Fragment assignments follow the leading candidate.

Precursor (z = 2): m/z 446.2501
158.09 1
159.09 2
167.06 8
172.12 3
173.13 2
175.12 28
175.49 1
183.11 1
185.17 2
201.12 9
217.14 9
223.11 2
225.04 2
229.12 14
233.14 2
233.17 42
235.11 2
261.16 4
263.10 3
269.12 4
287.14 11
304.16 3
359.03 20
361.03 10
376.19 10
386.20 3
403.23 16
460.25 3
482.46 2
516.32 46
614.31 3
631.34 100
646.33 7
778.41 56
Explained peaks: y5+ = 631.34, y6+ = 778.41, y4+ = 516.32, a2+ = 233.17, y1+ = 175.12, y3+ = 403.23, int DL = 229.12, y2-NH3+ = 287.14, b3+ = 376.19, int DL-CO = 201.12, b2+ = 261.16, int FD = 263.10, y2+ = 304.16, y5-NH3+ = 614.31, y3-NH3+ = 386.20, int FD-CO = 235.11, y1-NH3+ = 158.09
Possible sequences:
  IFDLVER (99%)
Mods: none; Calculated monoisotopic mass: 890.4862 Da; Error: -0.6 ppm; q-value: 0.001; Observed mass: 890.486 Da

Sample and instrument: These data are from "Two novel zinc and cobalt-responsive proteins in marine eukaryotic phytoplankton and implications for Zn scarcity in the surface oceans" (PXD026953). The sample: organism: Thalassiosira pseudonana; strain: CCMP1335; material: whole cells; treatment: cobalt added (no zinc); time: log phase; medium: EDTA-buffered trace metal seawater medium. Protease: trypsin. These spectra were measured on Q Exactive.